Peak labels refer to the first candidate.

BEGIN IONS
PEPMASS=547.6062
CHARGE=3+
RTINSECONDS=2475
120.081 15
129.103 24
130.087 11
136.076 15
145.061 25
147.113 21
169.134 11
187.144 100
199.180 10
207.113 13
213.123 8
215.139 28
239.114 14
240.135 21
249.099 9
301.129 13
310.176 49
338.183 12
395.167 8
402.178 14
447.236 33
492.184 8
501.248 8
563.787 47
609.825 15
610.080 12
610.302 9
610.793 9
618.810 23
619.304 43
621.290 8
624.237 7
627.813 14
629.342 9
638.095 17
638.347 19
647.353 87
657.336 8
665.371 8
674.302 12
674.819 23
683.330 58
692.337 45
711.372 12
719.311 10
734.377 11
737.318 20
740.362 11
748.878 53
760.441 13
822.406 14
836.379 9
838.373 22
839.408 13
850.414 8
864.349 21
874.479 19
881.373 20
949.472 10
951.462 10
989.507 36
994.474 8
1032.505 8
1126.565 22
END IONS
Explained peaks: 147.113 is y1, 310.176 is y2, 447.236 is y3, 647.353 is y5, 760.441 is y6, 874.479 is y7, 989.507 is y8, 1126.565 is y9, 563.787 is y9^2, 627.813 is y10^2, 692.337 is y11^2, 748.878 is y12^2, 145.061 is b1, 881.373 is b7, 129.103 is y1-H2O, 130.087 is y1-NH3, 629.342 is y5-H2O, 618.810 is y10-H2O^2, 619.304 is y10-NH3^2, 683.330 is y11-H2O^2, 740.362 is y12-NH3^2, 240.135 is b2-H2O, 864.349 is b7-NH3, 239.114 is internal TH, 301.129 is internal HY, 338.183 is internal VTH, 395.167 is internal EQH, 402.178 is internal THY, 501.248 is internal VTHY, 136.076 is imm. Y
Match: [Carbamyl]-TLEQHDNIVTHYK [99%]
Precursor error: +0.8 ppm
Intensity explained: 61%
Bond coverage: 11 of 12
Organism: Homo sapiens
Measured neutral mass: 1639.797 Da
Order taken from the database: V9-T10

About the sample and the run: The sample under study is from Homo sapiens. Experimental condition: strain: U2OS; treatment: hydroxyurea; time: 24 h; extract: His10-SUMO-2 conjugate purification (denaturing). The protease here was trypsin. Note that fragmentation was by HCD.